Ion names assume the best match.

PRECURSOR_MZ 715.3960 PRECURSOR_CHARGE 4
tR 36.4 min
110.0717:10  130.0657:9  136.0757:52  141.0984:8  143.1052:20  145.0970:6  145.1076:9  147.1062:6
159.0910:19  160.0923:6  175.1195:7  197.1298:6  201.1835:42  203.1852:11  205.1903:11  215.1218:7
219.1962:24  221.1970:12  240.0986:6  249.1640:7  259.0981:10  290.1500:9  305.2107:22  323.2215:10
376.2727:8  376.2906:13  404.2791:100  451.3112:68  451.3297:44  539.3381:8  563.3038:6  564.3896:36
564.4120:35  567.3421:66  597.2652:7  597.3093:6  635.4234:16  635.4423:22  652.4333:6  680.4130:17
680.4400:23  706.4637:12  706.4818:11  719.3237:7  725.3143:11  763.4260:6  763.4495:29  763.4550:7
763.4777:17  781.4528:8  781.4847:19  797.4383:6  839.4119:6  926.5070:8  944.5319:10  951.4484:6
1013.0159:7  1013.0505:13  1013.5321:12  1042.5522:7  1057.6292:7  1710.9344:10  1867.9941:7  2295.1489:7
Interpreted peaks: 136.08 Y immonium | 159.09 W immonium | 160.09 W immonium isotope | 376.29 a(1) | 404.28 b(1) | 451.31 y(1) | 564.41 y(2) | 567.34 b(2) | 597.27 int PPSWE | 635.44 y(3) | 652.43 a(3) | 680.44 b(3) | 706.48 y(4) | 763.43 b(10)++ | 763.46 b(4)-H2O | 781.48 b(4) | 944.53 b(5) | 1013.05 b(14)++ | 1057.63 b(6)
Leading candidate: (itraq8)-VYLTYLNTRPPSWEQAAIK(itraq8), 99%
Elemental formula: C119[13C]14H208N32[15N]2O35
Theoretical neutral mass: 2857.5952 Da
Error: -14.1 ppm
Bonds covered: 12 of 18
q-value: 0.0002
Observed mass: 2857.555 Da
Residues the ladder does not order: N7-P10, P11-E14

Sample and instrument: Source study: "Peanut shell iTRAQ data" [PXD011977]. Material from Arachis hypogaea was analysed. The proteins underwent trypsin digestion. MS used: TripleTOF 5600.